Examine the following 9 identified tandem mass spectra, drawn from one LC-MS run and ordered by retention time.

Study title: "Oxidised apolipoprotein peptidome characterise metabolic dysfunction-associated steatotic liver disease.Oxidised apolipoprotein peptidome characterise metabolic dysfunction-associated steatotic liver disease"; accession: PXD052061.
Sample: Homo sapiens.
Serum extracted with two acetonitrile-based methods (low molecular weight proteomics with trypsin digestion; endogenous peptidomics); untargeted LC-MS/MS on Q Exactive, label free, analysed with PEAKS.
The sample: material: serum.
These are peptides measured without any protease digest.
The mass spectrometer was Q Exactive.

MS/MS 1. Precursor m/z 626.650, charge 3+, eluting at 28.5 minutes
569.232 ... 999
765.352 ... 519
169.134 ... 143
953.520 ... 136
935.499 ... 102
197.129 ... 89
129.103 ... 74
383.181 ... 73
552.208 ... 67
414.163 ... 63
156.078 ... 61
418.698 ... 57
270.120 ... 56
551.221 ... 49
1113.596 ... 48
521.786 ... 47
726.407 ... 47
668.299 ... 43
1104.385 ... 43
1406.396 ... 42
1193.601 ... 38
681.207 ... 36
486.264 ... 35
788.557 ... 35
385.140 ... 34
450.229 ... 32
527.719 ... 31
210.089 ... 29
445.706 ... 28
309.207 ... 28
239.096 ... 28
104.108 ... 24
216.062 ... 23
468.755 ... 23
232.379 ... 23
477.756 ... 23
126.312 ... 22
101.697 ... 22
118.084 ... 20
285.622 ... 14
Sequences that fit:
1. EKVQAAVGTSAAPVPSDNH (confidence 0.99)
Mods: none
Bonds covered: 9 of 18
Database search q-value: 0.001
What each peak is:
569.23 y5
765.35 y7
169.13 PV-CO internal
953.52 b10-H2O
197.13 PV internal
383.18 y7++
552.21 y5-NH3
414.16 PSDN internal
156.08 y1
418.70 y8++
270.12 y2
551.22 y5-H2O
1113.60 b12
521.79 b11++
726.41 b7
668.30 y6
1193.60 b13-NH3
486.26 b10++
385.14 y3
445.71 y9-NH3++
477.76 b10-NH3++

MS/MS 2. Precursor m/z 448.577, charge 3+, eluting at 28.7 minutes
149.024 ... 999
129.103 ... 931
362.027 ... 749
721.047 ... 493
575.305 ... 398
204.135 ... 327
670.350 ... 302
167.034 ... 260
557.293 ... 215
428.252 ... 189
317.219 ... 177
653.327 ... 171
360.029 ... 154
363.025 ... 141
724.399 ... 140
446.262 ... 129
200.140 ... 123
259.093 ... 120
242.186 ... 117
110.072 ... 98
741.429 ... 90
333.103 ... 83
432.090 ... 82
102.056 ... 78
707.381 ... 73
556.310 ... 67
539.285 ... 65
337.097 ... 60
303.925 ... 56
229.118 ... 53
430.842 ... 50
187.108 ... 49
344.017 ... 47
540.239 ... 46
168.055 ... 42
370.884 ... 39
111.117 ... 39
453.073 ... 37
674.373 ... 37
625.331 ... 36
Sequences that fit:
1. AKIDQNVEELKG (confidence 0.99)
Mods: none
Bonds covered: 8 of 11
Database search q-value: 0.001
What each peak is:
575.31 y5
204.14 y2
670.35 b6
557.29 y5-H2O
428.25 b4
317.22 y3
653.33 b6-NH3
446.26 y4
200.14 b2
102.06 imm(E)
556.31 b5
539.29 b5-NH3
187.11 y2-NH3
674.37 y6

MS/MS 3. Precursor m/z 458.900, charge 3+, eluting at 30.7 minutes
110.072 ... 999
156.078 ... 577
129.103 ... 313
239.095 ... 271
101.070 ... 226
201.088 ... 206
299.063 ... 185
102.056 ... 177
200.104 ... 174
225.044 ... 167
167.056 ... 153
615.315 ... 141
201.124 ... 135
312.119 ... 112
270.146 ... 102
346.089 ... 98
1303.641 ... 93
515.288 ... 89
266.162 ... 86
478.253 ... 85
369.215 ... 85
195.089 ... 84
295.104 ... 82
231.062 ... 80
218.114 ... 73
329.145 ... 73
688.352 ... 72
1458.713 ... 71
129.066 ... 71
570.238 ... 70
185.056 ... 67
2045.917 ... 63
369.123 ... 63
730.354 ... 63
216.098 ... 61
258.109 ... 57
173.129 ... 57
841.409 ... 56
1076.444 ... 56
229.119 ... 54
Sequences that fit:
1. LSSVQESQVAQQA (confidence 0.90)
Mods: none
Bonds covered: 3 of 12
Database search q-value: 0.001
What each peak is:
101.07 imm(Q)
201.09 y2-NH3
102.06 imm(E)
200.10 y2-H2O
201.12 b2
270.15 b3-H2O
515.29 b5
369.22 b4-H2O
218.11 y2
329.15 y3-NH3
173.13 a2
841.41 b8-H2O

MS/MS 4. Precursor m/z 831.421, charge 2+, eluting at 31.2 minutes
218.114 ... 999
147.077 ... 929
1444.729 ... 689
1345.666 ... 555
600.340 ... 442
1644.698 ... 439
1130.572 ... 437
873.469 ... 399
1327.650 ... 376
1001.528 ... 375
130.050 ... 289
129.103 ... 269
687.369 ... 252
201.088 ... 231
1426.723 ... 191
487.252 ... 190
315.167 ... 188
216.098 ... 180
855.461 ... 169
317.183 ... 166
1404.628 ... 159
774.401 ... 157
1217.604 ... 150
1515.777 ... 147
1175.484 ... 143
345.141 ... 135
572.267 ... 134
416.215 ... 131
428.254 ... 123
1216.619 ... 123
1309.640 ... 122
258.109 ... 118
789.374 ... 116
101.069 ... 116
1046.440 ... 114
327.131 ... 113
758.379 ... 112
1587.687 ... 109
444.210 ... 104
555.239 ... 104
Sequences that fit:
1. TAKDALSSVQESQVAQ (confidence 0.99)
Mods: none
Bonds covered: 12 of 15
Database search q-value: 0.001
What each peak is:
218.11 y2
147.08 y1
1444.73 b14
1345.67 b13
600.34 b6
1130.57 b11
873.47 b9
1327.65 b13-H2O
1001.53 b10
130.05 y1-NH3
687.37 b7
201.09 y2-NH3
1426.72 b14-H2O
487.25 b5
315.17 AKD internal
216.10 SQ internal
855.46 b9-H2O
317.18 y3
774.40 b8
1217.60 b12
1515.78 b15
345.14 QES internal
416.22 b4
428.25 KDAL internal
258.11 QE internal
789.37 y7
327.13 QES-H2O internal
444.21 SVQE internal

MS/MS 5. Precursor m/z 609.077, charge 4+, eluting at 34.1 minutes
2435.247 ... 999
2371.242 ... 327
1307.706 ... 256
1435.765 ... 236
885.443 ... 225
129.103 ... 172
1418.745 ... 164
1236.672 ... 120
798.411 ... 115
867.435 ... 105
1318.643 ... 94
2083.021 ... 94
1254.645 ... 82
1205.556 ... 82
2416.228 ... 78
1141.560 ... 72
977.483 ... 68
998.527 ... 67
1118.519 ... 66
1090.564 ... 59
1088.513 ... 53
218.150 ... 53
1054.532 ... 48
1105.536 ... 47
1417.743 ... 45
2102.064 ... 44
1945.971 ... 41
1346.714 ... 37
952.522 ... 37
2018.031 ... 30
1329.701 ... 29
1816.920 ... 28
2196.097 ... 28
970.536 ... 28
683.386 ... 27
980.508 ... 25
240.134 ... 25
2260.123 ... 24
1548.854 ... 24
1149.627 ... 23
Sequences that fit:
1. VLRENADSLQASLRPHADELKA (confidence 0.90)
Mods: none
Bonds covered: 7 of 21
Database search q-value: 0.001
What each peak is:
1307.71 y12
1435.77 y13
885.44 b8
1418.75 y13-NH3
1236.67 y11
798.41 b7
867.44 b8-H2O
998.53 b9
218.15 y2
970.54 a9
683.39 b6
1548.85 y14

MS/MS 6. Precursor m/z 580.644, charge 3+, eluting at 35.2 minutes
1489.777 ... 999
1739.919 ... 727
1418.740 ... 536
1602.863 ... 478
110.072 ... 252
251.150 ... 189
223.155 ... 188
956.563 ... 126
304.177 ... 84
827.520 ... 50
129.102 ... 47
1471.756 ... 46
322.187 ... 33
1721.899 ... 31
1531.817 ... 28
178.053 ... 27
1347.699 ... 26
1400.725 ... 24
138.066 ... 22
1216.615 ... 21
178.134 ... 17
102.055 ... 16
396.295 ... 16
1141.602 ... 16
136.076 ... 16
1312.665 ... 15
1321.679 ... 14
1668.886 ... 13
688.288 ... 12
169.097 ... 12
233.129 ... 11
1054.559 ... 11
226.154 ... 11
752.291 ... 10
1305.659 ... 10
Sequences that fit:
1. HLAPYSDELRQRLAA (confidence 0.90)
Mods: none
Bonds covered: 6 of 14
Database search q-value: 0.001
What each peak is:
1489.78 y13
1739.92 precursor
1418.74 y12
1602.86 y14
110.07 imm(H)
251.15 b2
223.16 a2
956.56 y8
304.18 b3-H2O
827.52 y7
1471.76 y13-H2O
322.19 b3
1400.73 y12-H2O
102.06 imm(E)
1141.60 y10-NH3
136.08 imm(Y)
1321.68 y11
169.10 AP internal
1054.56 y9-NH3

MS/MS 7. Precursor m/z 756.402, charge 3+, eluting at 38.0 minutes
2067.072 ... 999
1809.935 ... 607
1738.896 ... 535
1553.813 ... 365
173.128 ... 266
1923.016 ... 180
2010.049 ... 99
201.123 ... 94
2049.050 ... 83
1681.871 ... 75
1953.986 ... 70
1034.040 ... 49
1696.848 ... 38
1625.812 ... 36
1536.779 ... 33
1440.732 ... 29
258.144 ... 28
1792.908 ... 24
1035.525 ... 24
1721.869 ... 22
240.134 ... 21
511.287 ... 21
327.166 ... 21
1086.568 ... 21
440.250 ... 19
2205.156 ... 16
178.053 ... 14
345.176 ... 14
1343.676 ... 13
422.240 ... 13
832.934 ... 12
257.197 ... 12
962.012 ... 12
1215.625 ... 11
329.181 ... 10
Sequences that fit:
1. TVGSLAGQPLQERAQAWGERL (confidence 0.99)
Mods: none
Bonds covered: 10 of 20
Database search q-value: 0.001
What each peak is:
2067.07 y19
1809.94 y16
1738.90 y15
1553.81 y13
173.13 a2
1923.02 y17
2010.05 y18
201.12 b2
2049.05 y19-H2O
1681.87 y14
1034.04 y19++
1536.78 y13-NH3
258.14 b3
1792.91 y16-NH3
1721.87 y15-NH3
240.13 b3-H2O
511.29 b6-H2O
327.17 b4-H2O
1086.57 y9
440.25 b5-H2O
345.18 b4
1343.68 y11
832.93 y14-NH3++
962.01 y17++
1215.63 y10
329.18 GSLA internal

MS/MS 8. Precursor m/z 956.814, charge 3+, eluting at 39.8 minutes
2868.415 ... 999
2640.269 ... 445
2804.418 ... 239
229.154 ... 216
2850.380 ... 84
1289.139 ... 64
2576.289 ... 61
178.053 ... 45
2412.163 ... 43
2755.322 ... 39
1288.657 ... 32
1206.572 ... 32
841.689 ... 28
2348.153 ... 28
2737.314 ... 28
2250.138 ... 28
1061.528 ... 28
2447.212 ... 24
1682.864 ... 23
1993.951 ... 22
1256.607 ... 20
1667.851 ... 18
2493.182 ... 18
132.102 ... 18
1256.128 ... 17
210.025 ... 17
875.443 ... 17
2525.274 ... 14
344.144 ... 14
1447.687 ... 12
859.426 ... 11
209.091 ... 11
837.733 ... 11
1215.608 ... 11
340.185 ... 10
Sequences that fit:
1. LDDFQKKWQEEM[Oxidation]ELYRQKVEPL (confidence 0.90)
Mods: oxidation on M12
Bonds covered: 10 of 21
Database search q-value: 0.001
What each peak is:
2868.42 precursor
2640.27 b20
229.15 y2
2576.29 y20-CH4SO
2412.16 b18
2755.32 y21
1206.57 b18++
2348.15 b18-CH4SO
2737.31 b21
2250.14 y17
1061.53 b8
2447.21 b19-CH4SO
1993.95 y15
2493.18 b19-H2O
132.10 y1
1256.13 b19++
2525.27 y19
344.14 b3
1447.69 b11
340.19 y3-H2O

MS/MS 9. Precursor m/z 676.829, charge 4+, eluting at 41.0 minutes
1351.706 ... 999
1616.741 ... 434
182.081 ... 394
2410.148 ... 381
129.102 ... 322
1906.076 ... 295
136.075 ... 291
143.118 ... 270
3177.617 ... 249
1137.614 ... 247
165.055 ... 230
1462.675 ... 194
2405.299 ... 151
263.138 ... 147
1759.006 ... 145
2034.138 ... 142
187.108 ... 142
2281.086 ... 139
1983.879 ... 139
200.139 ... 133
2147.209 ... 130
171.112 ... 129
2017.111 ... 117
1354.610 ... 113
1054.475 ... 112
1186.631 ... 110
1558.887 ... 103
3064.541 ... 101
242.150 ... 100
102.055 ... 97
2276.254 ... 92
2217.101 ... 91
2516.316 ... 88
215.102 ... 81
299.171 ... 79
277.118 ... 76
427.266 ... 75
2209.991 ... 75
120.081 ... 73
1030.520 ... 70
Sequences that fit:
1. AKVQPYLDDFQKKWQEEM[Oxidation]ELY (confidence 0.90)
Mods: oxidation on M18
Bonds covered: 6 of 20
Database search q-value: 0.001
What each peak is:
182.08 y1
2410.15 b19
136.08 imm(Y)
2281.09 b18
200.14 b2
102.06 imm(E)
2217.10 b18-CH4SO
427.27 b4
120.08 imm(F)
1030.52 b9